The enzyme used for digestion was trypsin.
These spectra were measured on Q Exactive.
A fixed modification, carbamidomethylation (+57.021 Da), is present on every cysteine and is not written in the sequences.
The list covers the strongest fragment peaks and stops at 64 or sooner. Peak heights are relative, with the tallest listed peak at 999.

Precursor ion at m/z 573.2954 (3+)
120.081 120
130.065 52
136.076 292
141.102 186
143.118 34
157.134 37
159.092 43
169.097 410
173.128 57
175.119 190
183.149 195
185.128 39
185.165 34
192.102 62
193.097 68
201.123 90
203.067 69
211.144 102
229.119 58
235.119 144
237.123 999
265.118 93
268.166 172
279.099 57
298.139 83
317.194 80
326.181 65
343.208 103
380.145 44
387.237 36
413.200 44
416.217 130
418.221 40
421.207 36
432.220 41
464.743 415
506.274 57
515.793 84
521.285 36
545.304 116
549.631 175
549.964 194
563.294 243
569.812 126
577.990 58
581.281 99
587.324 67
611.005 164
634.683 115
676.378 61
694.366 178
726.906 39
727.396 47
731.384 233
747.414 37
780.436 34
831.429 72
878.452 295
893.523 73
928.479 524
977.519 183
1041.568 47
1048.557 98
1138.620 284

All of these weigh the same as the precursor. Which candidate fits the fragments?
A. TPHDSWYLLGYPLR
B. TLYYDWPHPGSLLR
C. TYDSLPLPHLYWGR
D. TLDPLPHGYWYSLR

C. Matched ions (b and y): 1 for A, 1 for B, 14 for C and 3 for D.

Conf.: 99%
Peaks accounted for:
237.123 a2
928.479 y7
464.743 y7^2
136.076 imm Y
1138.620 y9
183.149 internal LP-28
175.119 y1
694.366 y5
235.119 internal PH
416.217 y6^2
569.812 y9^2
211.144 internal LP
581.281 y4
265.118 b2
201.123 internal SL
831.429 y6
203.067 internal DS
173.128 internal SL-28
279.099 internal YD
1041.568 y8
380.145 b3
413.200 internal DSLP
159.092 imm W
418.221 y3
521.285 y8^2